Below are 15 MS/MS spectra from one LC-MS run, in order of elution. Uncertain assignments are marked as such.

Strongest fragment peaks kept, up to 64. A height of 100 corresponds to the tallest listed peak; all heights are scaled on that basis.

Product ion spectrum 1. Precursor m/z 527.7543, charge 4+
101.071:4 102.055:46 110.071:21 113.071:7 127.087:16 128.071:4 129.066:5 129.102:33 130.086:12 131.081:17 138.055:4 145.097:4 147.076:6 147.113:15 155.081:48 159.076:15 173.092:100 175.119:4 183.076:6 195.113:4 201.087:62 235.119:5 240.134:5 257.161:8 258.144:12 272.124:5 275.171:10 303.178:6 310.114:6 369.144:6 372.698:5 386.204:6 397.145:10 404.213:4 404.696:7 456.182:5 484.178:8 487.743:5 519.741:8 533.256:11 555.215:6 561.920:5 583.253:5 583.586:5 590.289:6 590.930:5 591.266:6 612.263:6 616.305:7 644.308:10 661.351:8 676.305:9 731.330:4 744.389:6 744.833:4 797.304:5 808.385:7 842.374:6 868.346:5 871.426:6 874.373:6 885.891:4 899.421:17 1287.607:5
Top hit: QQHPSKPQQDAEAASAEQR via the M+2 peak
Probability correct: 35%
Assigned peaks: 175.12 -> y1 +R, 303.18 -> y2 +Q, 590.29 -> y5 +SAE, 808.39 -> y15++, 644.31 -> y6-NH3, 101.07 -> a1, 102.06 -> immonium E, 110.07 -> immonium H

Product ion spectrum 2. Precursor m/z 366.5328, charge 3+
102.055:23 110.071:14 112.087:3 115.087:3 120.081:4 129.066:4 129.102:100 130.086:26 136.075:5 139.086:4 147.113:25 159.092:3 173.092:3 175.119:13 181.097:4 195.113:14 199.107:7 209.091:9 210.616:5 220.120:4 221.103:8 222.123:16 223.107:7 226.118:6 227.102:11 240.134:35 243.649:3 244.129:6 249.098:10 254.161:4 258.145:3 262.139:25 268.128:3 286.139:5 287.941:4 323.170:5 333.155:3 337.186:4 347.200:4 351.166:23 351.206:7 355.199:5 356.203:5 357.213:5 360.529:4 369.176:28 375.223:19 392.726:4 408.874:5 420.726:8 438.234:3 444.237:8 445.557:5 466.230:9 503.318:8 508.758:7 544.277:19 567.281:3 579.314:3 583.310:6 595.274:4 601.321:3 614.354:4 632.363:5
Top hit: EKE[Dehydrated]PEKLDK
Probability correct: 60%
Not ruled out: EKEPE[Dehydrated]KLDK, 15%; E[Dehydrated]KEPEKLDK, 10%
These differ only in where the modification sits.
Protein: Splicing factor 3B subunit 2 (SF3B2, Q13435)
Residues: 404-412
Organism: Homo sapiens
Assigned peaks (top candidate): 147.11 -> y1 +K, 262.14 -> y2 +D, 375.22 -> y3 +L, 503.32 -> y4 +K, 632.36 -> y5 +E, 420.73 -> y7++ +E[Dehydrated]P, 258.15 -> b2 +EK, 369.18 -> b3 +E[Dehydrated], 466.23 -> b4 +P, 595.27 -> b5 +E, 129.10 -> y1-H2O, 130.09 -> y1-NH3, 244.13 -> y2-H2O, 357.21 -> y3-H2O, 243.65 -> y4-NH3++, 614.35 -> y5-H2O, 356.20 -> y6-H2O++, 240.13 -> b2-H2O, 351.17 -> b3-H2O, 102.06 -> a1, 438.23 -> a4, 567.28 -> a5, 360.53 -> precursor-H2O+++, 181.10 -> internal E[Dehydrated]P-CO, 199.11 -> internal PE-CO, 209.09 -> internal E[Dehydrated]P, 227.10 -> internal PE, 337.19 -> internal KE[Dehydrated]P, 355.20 -> internal PEK, 583.31 -> internal PEKLD

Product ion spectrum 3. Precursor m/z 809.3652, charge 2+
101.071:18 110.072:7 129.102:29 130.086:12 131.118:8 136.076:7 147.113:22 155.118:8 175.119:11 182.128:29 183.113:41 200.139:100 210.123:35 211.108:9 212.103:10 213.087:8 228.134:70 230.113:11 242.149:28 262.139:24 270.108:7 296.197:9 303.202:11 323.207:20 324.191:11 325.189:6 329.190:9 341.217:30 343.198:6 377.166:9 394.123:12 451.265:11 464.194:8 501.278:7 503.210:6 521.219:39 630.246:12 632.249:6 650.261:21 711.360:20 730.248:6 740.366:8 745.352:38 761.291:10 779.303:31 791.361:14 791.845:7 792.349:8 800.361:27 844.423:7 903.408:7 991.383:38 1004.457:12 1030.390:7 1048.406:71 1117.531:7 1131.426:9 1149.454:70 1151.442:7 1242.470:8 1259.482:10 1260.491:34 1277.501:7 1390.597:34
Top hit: QVIQTGPDEEGSDDK
Probability correct: 99%
Molecular formula: C65H104N18O30
Intensity explained: 73%
Protein: Importin-7 (IPO7, O95373)
Residues: 590-604
Organism: Homo sapiens
Assigned peaks: 147.11 -> y1 +K, 262.14 -> y2 +D, 377.17 -> y3 +D, 464.19 -> y4 +S, 521.22 -> y5 +G, 650.26 -> y6 +E, 779.30 -> y7 +E, 991.38 -> y9 +PD, 1048.41 -> y10 +G, 1149.45 -> y11 +T, 1277.50 -> y12 +Q, 1390.60 -> y13 +I, 228.13 -> b2 +QV, 341.22 -> b3 +I, 129.10 -> y1-H2O, 130.09 -> y1-NH3, 503.21 -> y5-H2O, 632.25 -> y6-H2O, 761.29 -> y7-H2O, 1030.39 -> y10-H2O, 1260.49 -> y12-NH3, 630.25 -> y12-H2O++, 210.12 -> b2-H2O, 211.11 -> b2-NH3, 323.21 -> b3-H2O, 324.19 -> b3-NH3, 451.27 -> b4-H2O, 101.07 -> a1, 200.14 -> a2, 800.36 -> precursor-H2O++, 212.10 -> internal QT-H2O, 213.09 -> internal PD, 230.11 -> internal QT, 242.15 -> internal IQ, 270.11 -> internal GPD, 325.19 -> internal IQT-H2O, 343.20 -> internal IQT

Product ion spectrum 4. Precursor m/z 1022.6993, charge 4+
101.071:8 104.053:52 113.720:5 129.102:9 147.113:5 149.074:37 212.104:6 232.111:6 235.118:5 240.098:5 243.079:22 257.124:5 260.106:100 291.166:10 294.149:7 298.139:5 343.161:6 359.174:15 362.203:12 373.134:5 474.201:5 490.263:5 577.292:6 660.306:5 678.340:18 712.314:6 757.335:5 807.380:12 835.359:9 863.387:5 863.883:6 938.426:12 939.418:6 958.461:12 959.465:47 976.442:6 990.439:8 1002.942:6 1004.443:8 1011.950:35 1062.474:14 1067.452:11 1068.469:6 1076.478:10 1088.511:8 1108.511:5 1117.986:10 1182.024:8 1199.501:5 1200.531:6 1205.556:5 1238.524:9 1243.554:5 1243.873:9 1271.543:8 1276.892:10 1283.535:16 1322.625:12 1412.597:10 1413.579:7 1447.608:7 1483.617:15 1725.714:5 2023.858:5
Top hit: MQVDQEEPHVEEQQQQTPAENKAESEEMETSQAGSK via the M+1 peak
Probability correct: 55%
Not ruled out: MQVDQEEPHVEEQ[Deamidated]QQQTPAENKAESEEMETSQAGSK, 5%; MQVDQEEPHVEEQQQQ[Deamidated]TPAENKAESEEMETSQAGSK, 5%; MQVDQEEPHVEEQQ[Deamidated]QQTPAENKAESEEMETSQAGSK, 5%
Assigned peaks (top candidate): 147.11 -> y1 +K, 291.17 -> y3 +GS, 362.20 -> y4 +A, 490.26 -> y5 +Q, 577.29 -> y6 +S, 678.34 -> y7 +T, 807.38 -> y8 +E, 938.43 -> y9 +M, 1067.45 -> y10 +E, 1283.54 -> y12 +SE, 1412.60 -> y13 +E, 1483.62 -> y14 +A, 863.39 -> y16++ +NK, 1011.95 -> y19++ +PAE, 1062.47 -> y20++ +T, 1447.61 -> y26++, 1076.48 -> y29+++ +PHV, 1243.55 -> y33+++, 260.11 -> b2 +MQ, 359.17 -> b3 +V, 474.20 -> b4 +D, 1238.52 -> b21++, 129.10 -> y1-H2O, 1002.94 -> y19-H2O++, 1117.99 -> y21-NH3++, 1182.02 -> y22-NH3++, 243.08 -> b2-NH3, 232.11 -> a2, 235.12 -> internal PH, 257.12 -> internal QQ, 298.14 -> internal PAE, 343.16 -> internal QVD, 373.13 -> internal DQE, 101.07 -> immonium Q, 104.05 -> immonium M, 863.88 -> y16++ 13C

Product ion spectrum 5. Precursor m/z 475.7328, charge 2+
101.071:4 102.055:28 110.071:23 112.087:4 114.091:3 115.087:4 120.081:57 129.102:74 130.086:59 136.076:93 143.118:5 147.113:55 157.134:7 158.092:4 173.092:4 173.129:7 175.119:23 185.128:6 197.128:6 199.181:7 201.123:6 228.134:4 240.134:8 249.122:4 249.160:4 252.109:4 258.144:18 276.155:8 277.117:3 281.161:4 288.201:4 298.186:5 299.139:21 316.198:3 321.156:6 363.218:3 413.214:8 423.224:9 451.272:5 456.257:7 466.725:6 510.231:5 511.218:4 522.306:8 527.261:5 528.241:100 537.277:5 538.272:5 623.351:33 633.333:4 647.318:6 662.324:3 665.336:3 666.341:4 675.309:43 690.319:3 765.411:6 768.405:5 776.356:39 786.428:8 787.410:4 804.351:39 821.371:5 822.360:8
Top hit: [Formyl]-LRDDFEK
Probability correct: 85%
Molecular formula: C41H63N11O15
Intensity explained: 61%
Protein: Thyroid hormone receptor-associated protein 3 (THRAP3, Q9Y2W1)
Residues: 414-420
Organism: Homo sapiens
Assigned peaks: 147.11 -> y1 +K, 276.16 -> y2 +E, 423.22 -> y3 +F, 298.19 -> b2 +[Formyl]-LR, 413.21 -> b3 +D, 528.24 -> b4 +D, 675.31 -> b5 +F, 804.35 -> b6 +E, 129.10 -> y1-H2O, 130.09 -> y1-NH3, 258.14 -> y2-H2O, 281.16 -> b2-NH3, 510.23 -> b4-H2O, 511.22 -> b4-NH3, 114.09 -> a1, 647.32 -> a5, 776.36 -> a6, 466.73 -> precursor-H2O++, 249.12 -> internal FE-CO, 277.12 -> internal FE, 102.06 -> immonium E, 112.09 -> immonium R-NH3, 120.08 -> immonium F

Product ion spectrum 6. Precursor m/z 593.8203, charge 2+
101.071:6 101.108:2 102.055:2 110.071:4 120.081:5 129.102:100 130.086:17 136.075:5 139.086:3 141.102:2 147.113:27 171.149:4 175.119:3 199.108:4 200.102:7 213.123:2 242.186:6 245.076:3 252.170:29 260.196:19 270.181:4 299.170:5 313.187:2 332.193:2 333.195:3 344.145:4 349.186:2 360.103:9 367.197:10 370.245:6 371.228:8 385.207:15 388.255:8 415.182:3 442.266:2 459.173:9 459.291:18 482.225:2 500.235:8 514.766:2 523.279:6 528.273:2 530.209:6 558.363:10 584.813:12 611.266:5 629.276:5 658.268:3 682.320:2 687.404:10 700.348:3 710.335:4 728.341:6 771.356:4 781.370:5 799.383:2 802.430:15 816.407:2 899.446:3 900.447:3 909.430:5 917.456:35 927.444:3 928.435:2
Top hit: [Formyl]-LKDDEVAQLK
Probability correct: 90%
Molecular formula: C51H87N13O19
Intensity explained: 88%
Protein: L-lactate dehydrogenase B chain (LDHB, P07195)
Residues: 309-318
Organism: Homo sapiens
Assigned peaks: 147.11 -> y1 +K, 260.20 -> y2 +L, 388.26 -> y3 +Q, 459.29 -> y4 +A, 558.36 -> y5 +V, 687.40 -> y6 +E, 802.43 -> y7 +D, 917.46 -> y8 +D, 523.28 -> y9++ +K, 270.18 -> b2 +[Formyl]-LK, 385.21 -> b3 +D, 500.24 -> b4 +D, 629.28 -> b5 +E, 728.34 -> b6 +V, 799.38 -> b7 +A, 927.44 -> b8 +Q, 129.10 -> y1-H2O, 130.09 -> y1-NH3, 370.25 -> y3-H2O, 371.23 -> y3-NH3, 442.27 -> y4-NH3, 899.45 -> y8-H2O, 514.77 -> y9-NH3++, 252.17 -> b2-H2O, 367.20 -> b3-H2O, 482.23 -> b4-H2O, 611.27 -> b5-H2O, 710.34 -> b6-H2O, 781.37 -> b7-H2O, 909.43 -> b8-H2O, 242.19 -> a2, 700.35 -> a6, 584.81 -> precursor-H2O++, 200.10 -> internal AQ, 245.08 -> internal DE, 299.17 -> internal VAQ, 313.19 -> internal AQL, 344.15 -> internal DEV, 360.10 -> internal DDE, 415.18 -> internal DEVA, 459.17 -> internal DDEV, 101.07 -> immonium Q, 101.11 -> immonium K, 102.06 -> immonium E

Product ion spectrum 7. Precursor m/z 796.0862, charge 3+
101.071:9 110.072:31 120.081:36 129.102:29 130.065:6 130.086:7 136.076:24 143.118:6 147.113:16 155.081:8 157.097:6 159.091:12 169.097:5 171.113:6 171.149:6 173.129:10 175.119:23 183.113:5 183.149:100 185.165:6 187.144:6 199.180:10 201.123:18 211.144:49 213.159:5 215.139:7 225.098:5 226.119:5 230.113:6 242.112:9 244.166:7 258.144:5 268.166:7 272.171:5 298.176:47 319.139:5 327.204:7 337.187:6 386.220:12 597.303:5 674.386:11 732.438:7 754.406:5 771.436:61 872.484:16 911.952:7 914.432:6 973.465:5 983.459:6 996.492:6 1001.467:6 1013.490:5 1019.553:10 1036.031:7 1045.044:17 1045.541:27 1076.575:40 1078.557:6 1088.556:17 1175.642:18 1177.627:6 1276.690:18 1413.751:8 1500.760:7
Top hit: PISPGLSYASHTVGFTPPTSLTR
Probability correct: 99%
Molecular formula: C108H168N28O33
Intensity explained: 79%
Protein: Coiled-coil domain-containing protein 6 (CCDC6, Q16204)
Residues: 365-387
Organism: Homo sapiens
Assigned peaks: 175.12 -> y1 +R, 674.39 -> y6, 771.44 -> y7 +P, 386.22 -> y7++, 872.48 -> y8 +T, 1019.55 -> y9 +F, 1076.58 -> y10 +G, 1175.64 -> y11 +V, 1276.69 -> y12 +T, 1413.75 -> y13 +H, 1045.04 -> y20++, 1088.56 -> y21++ +S, 211.14 -> b2 +PI, 298.18 -> b3 +S, 754.41 -> y7-NH3, 1036.03 -> y20-H2O++, 597.30 -> b12-H2O++, 183.15 -> a2, 129.10 -> internal VG-CO, 143.12 -> internal GL-CO, 155.08 -> internal PG, 157.10 -> internal VG, 171.11 -> internal GL, 173.13 -> internal IS-CO, 183.11 -> internal IS-H2O, 187.14 -> internal LT-CO, 201.12 -> internal IS, 215.14 -> internal LT, 225.10 -> internal SH, 242.11 -> internal SPG, 258.14 -> internal GLS, 268.17 -> internal PGL, 110.07 -> immonium H, 120.08 -> immonium F, 136.08 -> immonium Y, 1045.54 -> y20++ 13C

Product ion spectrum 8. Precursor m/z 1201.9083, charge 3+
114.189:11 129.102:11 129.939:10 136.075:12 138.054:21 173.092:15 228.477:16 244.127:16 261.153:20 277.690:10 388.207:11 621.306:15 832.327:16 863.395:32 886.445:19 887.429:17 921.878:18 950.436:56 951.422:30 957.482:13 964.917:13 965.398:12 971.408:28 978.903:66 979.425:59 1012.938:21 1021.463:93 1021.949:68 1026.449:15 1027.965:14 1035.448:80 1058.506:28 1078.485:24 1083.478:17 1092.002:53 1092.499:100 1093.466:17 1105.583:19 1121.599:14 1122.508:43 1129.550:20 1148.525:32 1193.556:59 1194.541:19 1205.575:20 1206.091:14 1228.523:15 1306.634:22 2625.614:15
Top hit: CQFGLAQECLHHAQDYGGLLLLATASGNANM[Oxidation]VNK
Probability correct: 90%
Molecular formula: C154H243N45O49S3
Intensity explained: 38%
Protein: Coatomer subunit beta' (COPB2, P35606)
Residues: 681-714
Organism: Homo sapiens
Assigned peaks: 261.15 -> y2 +NK, 621.31 -> y5 +NM[Oxidation]V, 863.40 -> y8 +GNA, 950.44 -> y9 +S, 1021.46 -> y10 +A, 1122.51 -> y11 +T, 1193.56 -> y12 +A, 1306.63 -> y13 +L, 1093.47 -> b10, 951.42 -> b17++, 1206.09 -> b22++, 129.10 -> y1-H2O, 244.13 -> y2-NH3, 1129.55 -> y12-CH4SO, 971.41 -> b18-NH3++, 1027.97 -> b19-NH3++, 388.21 -> internal LHH, 136.08 -> immonium Y

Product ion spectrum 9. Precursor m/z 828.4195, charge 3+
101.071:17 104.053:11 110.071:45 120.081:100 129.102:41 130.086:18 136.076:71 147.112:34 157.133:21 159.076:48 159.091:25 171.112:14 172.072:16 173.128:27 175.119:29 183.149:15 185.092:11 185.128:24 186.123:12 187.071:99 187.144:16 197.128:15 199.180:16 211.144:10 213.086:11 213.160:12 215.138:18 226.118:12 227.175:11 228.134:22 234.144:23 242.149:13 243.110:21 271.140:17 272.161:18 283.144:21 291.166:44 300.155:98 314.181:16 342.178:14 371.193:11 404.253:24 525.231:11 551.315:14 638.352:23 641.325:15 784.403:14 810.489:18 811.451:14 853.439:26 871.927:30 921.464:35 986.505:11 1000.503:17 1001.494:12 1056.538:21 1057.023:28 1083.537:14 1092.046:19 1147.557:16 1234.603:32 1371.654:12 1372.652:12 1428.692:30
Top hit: DALAGNVVSNLGHSFFSQSFLGSK via the M+1 peak
Probability correct: 99%
Molecular formula: C111H168N30O35
Intensity explained: 70%
Protein: Zinc finger FYVE domain-containing protein 9 (ZFYVE9, O95405)
Residues: 1005-1028
Organism: Homo sapiens
Assigned peaks: 147.11 -> y1 +K, 234.14 -> y2 +S, 291.17 -> y3 +G, 404.25 -> y4 +L, 551.32 -> y5 +F, 638.35 -> y6 +S, 853.44 -> y8 +SQ, 1000.50 -> y9 +F, 1234.60 -> y11 +SF, 1371.65 -> y12 +H, 1428.69 -> y13 +G, 871.93 -> y16++ +SNL, 921.46 -> y17++ +V, 1056.54 -> y20++ +GNV, 1092.05 -> y21++ +A, 187.07 -> b2 +DA, 300.16 -> b3 +L, 371.19 -> b4 +A, 641.33 -> b7 +GNV, 129.10 -> y1-H2O, 130.09 -> y1-NH3, 1083.54 -> y21-NH3++, 525.23 -> b6-NH3, 159.08 -> a2, 272.16 -> a3, 157.13 -> internal AL-CO, 171.11 -> internal LG, 172.07 -> internal GN, 185.13 -> internal AL, 228.13 -> internal NL, 242.15 -> internal LAG, 243.11 -> internal AGN, 271.14 -> internal GNV, 342.18 -> internal AGNV, 101.07 -> immonium Q, 110.07 -> immonium H, 120.08 -> immonium F, 1372.65 -> y12 13C

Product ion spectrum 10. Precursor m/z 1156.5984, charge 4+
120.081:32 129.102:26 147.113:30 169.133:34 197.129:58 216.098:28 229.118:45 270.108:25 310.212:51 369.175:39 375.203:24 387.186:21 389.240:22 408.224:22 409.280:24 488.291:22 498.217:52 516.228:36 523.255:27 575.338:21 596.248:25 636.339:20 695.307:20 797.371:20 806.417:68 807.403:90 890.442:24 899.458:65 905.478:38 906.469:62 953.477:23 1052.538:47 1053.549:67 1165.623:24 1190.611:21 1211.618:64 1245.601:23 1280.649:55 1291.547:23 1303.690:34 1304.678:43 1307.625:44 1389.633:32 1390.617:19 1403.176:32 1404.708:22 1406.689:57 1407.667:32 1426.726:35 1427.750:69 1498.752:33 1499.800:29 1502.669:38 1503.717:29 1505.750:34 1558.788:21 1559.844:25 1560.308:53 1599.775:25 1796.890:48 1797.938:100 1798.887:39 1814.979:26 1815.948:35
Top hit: unknown

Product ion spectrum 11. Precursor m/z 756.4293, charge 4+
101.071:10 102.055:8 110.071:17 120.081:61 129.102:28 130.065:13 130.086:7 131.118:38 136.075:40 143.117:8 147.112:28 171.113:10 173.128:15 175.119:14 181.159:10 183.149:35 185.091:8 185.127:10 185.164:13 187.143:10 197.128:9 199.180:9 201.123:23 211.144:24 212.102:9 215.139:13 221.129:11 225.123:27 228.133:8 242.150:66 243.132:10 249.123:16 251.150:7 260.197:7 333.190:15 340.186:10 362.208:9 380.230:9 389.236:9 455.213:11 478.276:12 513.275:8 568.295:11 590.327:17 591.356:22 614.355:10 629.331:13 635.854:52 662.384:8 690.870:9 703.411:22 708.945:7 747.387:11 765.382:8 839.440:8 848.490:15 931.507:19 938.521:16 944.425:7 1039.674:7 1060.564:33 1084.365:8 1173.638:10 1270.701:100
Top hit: HLLNLVSALEPSVHTEQTLYLASMLIK via the M+2 peak
Probability correct: 80%
Assigned peaks: 147.11 -> y1 +K, 260.20 -> y2 +I, 187.14 -> y3++ +L, 662.38 -> y6 +ASM, 938.52 -> y8 +YL, 251.15 -> b2 +HL, 478.28 -> b4 +LN, 591.36 -> b5 +L, 389.24 -> b7++ +VS, 848.49 -> b8 +A, 129.10 -> y1-H2O, 130.09 -> y1-NH3, 747.39 -> y13-NH3++, 380.23 -> b7-H2O++, 101.07 -> immonium Q, 102.06 -> immonium E, 110.07 -> immonium H, 136.08 -> immonium Y

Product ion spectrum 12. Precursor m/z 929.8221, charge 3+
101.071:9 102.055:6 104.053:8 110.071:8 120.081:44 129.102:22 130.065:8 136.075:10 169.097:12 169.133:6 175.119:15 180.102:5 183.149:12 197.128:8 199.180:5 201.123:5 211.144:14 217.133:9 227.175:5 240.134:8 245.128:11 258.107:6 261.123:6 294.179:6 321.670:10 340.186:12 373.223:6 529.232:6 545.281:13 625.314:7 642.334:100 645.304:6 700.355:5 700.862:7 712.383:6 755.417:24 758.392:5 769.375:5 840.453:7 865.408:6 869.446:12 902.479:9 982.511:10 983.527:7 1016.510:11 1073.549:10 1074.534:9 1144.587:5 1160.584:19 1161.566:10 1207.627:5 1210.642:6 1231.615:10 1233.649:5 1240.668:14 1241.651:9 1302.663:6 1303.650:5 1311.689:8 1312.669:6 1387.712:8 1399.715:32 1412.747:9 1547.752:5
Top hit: PFKPLEQLMGVFPAASGNFLPPSWR via the M+1 peak
Probability correct: 90%
Molecular formula: C133H196N32O32S
Intensity explained: 65%
Assigned peaks: 175.12 -> y1 +R, 545.28 -> y4 +PSW, 642.33 -> y5 +P, 321.67 -> y5++, 755.42 -> y6 +L, 902.48 -> y7 +F, 1073.55 -> y9 +GN, 1160.58 -> y10 +S, 1231.62 -> y11 +A, 1302.66 -> y12 +A, 1399.72 -> y13 +P, 700.36 -> y13++, 1207.63 -> y22++, 245.13 -> b2 +PF, 373.22 -> b3 +K, 840.45 -> b7, 1240.67 -> b11, 1016.51 -> b19++, 625.31 -> y5-NH3, 217.13 -> a2, 169.10 -> internal PA, 183.15 -> internal PL-CO, 211.14 -> internal PL, 240.13 -> internal PAA, 258.11 -> internal EQ, 340.19 -> internal PLE, 101.07 -> immonium Q, 102.06 -> immonium E, 104.05 -> immonium M, 120.08 -> immonium F, 700.86 -> y13++ 13C

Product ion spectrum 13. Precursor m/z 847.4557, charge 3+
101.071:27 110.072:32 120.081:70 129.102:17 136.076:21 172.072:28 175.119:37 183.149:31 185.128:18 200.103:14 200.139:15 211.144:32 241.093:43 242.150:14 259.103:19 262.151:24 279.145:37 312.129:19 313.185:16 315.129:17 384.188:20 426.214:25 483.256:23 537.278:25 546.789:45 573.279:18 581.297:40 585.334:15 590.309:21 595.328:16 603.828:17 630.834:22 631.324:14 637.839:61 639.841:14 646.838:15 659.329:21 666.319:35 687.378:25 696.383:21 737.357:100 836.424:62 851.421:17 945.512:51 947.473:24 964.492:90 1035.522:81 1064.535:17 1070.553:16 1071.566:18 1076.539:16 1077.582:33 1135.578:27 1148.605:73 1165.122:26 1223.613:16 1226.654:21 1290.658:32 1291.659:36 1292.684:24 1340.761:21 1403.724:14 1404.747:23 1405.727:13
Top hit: IPPEREELIQSVLAQVAEQFSR via the M+1 peak
Probability correct: 99%
Molecular formula: C112H183N31O36
Intensity explained: 48%
Protein: High affinity cGMP-specific 3',5'-cyclic phosphodiesterase 9A (PDE9A, O76083)
Residues: 145-166
Organism: Homo sapiens
Assigned peaks: 175.12 -> y1 +R, 262.15 -> y2 +S, 537.28 -> y4 +QF, 666.32 -> y5 +E, 737.36 -> y6 +A, 836.42 -> y7 +V, 1035.52 -> y9 +AQ, 1148.61 -> y10 +L, 211.14 -> b2 +IP, 851.42 -> b7, 426.21 -> b7++, 1077.58 -> b9 +LI, 1292.68 -> b11 +QS, 646.84 -> b11++, 696.38 -> b12++ +V, 947.47 -> b8-NH3, 637.84 -> b11-H2O++, 687.38 -> b12-H2O++, 183.15 -> a2, 185.13 -> internal LA, 200.10 -> internal AQ, 242.15 -> internal IQ, 313.19 -> internal LAQ, 101.07 -> immonium Q, 120.08 -> immonium F

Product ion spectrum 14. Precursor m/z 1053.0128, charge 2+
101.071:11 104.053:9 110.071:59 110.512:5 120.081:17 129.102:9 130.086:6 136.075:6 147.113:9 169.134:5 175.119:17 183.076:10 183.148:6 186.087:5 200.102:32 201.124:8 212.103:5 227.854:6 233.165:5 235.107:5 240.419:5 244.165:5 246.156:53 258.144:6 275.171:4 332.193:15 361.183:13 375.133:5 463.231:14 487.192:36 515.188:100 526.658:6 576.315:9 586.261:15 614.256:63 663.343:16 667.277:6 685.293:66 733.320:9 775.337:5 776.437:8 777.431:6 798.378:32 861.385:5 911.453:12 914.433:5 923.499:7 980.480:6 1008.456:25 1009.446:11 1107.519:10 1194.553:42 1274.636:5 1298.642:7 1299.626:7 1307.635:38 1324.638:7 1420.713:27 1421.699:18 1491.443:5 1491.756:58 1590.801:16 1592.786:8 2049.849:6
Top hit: [Formyl]-FSDHVALLSVFQAWDDAR
Probability correct: 80%
Assigned peaks: 175.12 -> y1 +R, 246.16 -> y2 +A, 361.18 -> y3 +D, 733.32 -> y6 +AWD, 861.39 -> y7 +Q, 1008.46 -> y8 +F, 1107.52 -> y9 +V, 1194.55 -> y10 +S, 1307.64 -> y11 +L, 1420.71 -> y12 +L, 1491.76 -> y13 +A, 515.19 -> b4, 614.26 -> b5 +V, 685.29 -> b6 +A, 798.38 -> b7 +L, 911.45 -> b8 +L, 667.28 -> b6-H2O, 980.48 -> b9-H2O, 235.11 -> a2, 487.19 -> a4, 586.26 -> a5, 200.10 -> internal QA, 201.12 -> internal LS, 101.07 -> immonium Q, 110.07 -> immonium H, 120.08 -> immonium F

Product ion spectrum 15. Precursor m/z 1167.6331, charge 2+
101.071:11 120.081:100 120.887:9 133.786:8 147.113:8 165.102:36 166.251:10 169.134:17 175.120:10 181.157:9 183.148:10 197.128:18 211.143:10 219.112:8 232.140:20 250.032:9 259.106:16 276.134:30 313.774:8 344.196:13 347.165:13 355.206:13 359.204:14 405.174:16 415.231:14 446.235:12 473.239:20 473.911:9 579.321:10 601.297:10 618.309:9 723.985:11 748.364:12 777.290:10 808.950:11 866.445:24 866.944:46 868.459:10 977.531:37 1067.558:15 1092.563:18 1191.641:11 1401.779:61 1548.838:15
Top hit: ALPVFEQFPLVDGTLFLSPSR via the M+1 peak
Probability correct: 90%
Molecular formula: C111H169N25O30
Intensity explained: 46%
Protein: Headcase protein homolog (HECA, Q9UBI9)
Residues: 404-424
Organism: Homo sapiens
Assigned peaks: 175.12 -> y1 +R, 359.20 -> y3 +PS, 446.24 -> y4 +S, 977.53 -> y9, 1092.56 -> y10 +D, 1191.64 -> y11 +V, 1401.78 -> y13 +PL, 1548.84 -> y14 +F, 344.20 -> internal PVF, 405.17 -> internal FEQ, 473.24 -> internal PVFE, 601.30 -> internal PVFEQ, 748.36 -> internal PVFEQF, 101.07 -> immonium Q, 120.08 -> immonium F

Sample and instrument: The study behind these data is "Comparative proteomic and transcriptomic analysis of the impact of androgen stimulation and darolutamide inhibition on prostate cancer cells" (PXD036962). Organism(s): Homo sapiens. VCaP cells lysed in 5% SDS, trypsin digestion (S-trap), high-pH reverse phase fractionation into 6 fractions, 2 h nanoLC-MS/MS on Q Exactive Plus, label-free quantification with MaxQuant. Experimental condition: strain: VCaP; material: prostate cancer cell line. Peptides were produced with trypsin as the protease. The fragmentation method was HCD, and the measurements were made on Q Exactive Plus.